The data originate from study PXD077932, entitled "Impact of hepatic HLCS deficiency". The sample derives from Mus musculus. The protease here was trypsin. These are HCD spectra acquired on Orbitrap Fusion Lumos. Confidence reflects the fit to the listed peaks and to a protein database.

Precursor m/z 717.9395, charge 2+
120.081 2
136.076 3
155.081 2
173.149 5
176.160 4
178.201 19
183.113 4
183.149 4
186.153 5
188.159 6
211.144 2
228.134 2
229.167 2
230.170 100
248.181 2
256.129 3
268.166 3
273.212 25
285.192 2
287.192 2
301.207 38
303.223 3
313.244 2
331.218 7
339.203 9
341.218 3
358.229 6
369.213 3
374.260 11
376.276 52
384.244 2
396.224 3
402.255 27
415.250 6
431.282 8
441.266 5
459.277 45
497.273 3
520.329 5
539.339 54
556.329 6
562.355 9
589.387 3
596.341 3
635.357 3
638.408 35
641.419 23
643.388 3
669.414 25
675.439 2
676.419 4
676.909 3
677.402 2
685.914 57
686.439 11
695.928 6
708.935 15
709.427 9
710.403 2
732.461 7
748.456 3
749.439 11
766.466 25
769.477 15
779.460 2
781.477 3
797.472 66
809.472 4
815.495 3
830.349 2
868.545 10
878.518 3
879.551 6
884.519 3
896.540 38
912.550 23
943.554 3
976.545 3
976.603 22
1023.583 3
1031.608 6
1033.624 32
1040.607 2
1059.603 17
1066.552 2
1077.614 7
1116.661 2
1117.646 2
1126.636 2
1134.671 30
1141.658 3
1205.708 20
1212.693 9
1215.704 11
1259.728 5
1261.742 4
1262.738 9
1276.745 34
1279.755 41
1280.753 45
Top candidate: [TMT6plex]-ATGPLQVYK[TMT6plex] - confident, 99%
Modified residues: a TMT 6/10/11-plex tag on the N-terminus and a TMT 6/10/11-plex tag on K9
Formula: C61[13C]8H113N13[15N]2O17
Calculated monoisotopic mass: 1433.8648 Da
Error: -0.2 ppm
Intensity explained: 64%
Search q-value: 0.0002
Source protein: Peroxisomal targeting signal 2 receptor (Pex7, P97865)
Species: Mus musculus
Peak identities:
immonium Y 136.076
internal GP 155.081
internal PL-CO 183.149
internal PL 211.144
internal QV 228.134
tag ion 230.170
internal TGP 256.129
internal GPL 268.166
a1+ 273.212
b1+ 301.207
internal PLQ 339.203
internal LQV 341.218
internal TGPL 369.213
a2+ 374.260
y1+ 376.276
b2-H2O+ 384.244
internal GPLQ 396.224
b2+ 402.255
a3+ 431.282
b3-H2O+ 441.266
b3+ 459.277
y2+ 539.339
b4+ 556.329
y3+ 638.408
a5+ 641.419
b5+ 669.414
p-H2O++ 708.935
p-NH3++ 709.427
y4-H2O+ 748.456
y4-NH3+ 749.439
y4+ 766.466
a6+ 769.477
b6-H2O+ 779.460
b6+ 797.472
a7+ 868.545
y5+ 879.551
b7+ 896.540
y6+ 976.603
a8+ 1031.608
y7+ 1033.624
b8+ 1059.603
y8-H2O+ 1116.661
y8-NH3+ 1117.646
y8+ 1134.671